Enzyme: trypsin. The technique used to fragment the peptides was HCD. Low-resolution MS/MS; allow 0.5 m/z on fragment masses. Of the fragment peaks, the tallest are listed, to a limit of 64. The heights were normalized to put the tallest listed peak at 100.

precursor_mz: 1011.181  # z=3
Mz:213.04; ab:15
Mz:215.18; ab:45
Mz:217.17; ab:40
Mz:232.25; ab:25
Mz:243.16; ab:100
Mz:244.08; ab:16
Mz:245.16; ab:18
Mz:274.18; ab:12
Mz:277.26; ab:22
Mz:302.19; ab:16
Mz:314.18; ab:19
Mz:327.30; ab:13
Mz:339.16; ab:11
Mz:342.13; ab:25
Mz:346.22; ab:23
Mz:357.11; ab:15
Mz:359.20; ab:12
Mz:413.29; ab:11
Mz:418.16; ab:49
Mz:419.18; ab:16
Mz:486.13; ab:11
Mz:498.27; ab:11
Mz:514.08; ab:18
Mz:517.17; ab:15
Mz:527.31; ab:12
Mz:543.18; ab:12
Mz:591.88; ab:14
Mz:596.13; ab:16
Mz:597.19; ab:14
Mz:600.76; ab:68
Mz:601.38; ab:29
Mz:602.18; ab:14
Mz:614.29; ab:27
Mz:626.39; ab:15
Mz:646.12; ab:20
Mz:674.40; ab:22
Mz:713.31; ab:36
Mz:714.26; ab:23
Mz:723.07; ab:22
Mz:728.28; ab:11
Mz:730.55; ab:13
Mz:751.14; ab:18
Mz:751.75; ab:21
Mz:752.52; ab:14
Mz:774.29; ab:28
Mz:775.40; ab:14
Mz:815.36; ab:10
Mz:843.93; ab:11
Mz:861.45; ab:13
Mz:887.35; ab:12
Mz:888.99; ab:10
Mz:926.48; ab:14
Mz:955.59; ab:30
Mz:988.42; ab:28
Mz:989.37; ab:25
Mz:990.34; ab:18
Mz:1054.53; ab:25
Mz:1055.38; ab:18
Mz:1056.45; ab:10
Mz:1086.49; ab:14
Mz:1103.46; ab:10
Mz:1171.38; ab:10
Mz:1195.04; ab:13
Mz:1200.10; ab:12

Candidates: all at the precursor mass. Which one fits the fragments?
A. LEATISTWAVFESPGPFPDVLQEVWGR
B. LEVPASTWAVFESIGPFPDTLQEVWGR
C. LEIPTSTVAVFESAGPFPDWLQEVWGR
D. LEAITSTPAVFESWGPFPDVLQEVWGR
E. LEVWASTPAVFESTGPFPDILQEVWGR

Answer: B, LEVPASTWAVFESIGPFPDTLQEVWGR.

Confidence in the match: 99%
Ions assigned: a2+ at 215.18 | y2+ at 232.25 | b2+ at 243.16 | a3+ at 314.18 | b3+ at 342.13 | y3+ at 418.16 | y3+ isotope at 419.18 | y4+ at 517.17 | y10++ at 600.76 | y5+ at 646.12 | y11++ at 674.40 | y13++ at 751.75 | y6+ at 774.29 | y6+ isotope at 775.40 | y7+ at 887.35 | b9+ at 955.59 | y8+ at 988.42 | b10+ at 1054.53 | b10+ isotope at 1055.38 | y9-NH3+ at 1086.49 | y9+ at 1103.46